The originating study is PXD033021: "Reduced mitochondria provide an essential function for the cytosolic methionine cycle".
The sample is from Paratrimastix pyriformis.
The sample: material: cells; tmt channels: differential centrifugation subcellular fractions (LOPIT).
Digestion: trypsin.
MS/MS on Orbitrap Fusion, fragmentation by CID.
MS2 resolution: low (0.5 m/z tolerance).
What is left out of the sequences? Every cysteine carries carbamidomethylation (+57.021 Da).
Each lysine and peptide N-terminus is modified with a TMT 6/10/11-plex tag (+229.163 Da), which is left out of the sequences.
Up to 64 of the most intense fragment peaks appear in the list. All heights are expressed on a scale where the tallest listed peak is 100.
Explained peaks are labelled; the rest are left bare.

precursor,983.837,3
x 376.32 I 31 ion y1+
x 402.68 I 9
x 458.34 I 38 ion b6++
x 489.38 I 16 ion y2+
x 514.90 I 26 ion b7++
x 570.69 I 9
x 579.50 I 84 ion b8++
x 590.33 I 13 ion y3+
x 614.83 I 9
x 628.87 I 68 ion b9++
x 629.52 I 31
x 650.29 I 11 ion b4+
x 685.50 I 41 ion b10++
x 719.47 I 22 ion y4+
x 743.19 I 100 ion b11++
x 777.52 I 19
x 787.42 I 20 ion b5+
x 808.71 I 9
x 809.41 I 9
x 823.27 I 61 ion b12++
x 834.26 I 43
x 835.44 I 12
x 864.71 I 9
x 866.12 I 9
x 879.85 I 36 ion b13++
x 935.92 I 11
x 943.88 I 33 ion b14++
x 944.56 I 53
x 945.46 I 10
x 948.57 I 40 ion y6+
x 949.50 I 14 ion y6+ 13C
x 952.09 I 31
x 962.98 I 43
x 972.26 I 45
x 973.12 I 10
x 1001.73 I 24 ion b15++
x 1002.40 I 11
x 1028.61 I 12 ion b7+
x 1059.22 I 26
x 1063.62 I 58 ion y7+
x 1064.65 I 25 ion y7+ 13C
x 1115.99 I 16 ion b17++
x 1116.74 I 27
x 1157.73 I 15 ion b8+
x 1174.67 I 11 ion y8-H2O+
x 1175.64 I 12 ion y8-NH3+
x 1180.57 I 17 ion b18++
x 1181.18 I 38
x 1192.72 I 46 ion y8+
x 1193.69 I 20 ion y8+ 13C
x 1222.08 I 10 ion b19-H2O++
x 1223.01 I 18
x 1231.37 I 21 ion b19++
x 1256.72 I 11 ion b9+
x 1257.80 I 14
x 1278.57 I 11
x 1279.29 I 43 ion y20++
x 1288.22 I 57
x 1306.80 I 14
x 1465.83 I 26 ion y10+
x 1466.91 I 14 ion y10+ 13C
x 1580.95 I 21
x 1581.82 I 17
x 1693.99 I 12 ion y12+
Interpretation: YIGSHQLEVLDCLEDNDETLK
Conf.: 0.99
Theoretical neutral mass: 2948.4843 Da
Explained intensity: 63%
Species: Paratrimastix pyriformis
Neutral mass: 2948.489 Da
Order not fixed by the main ion series: I2-S4, N16-D17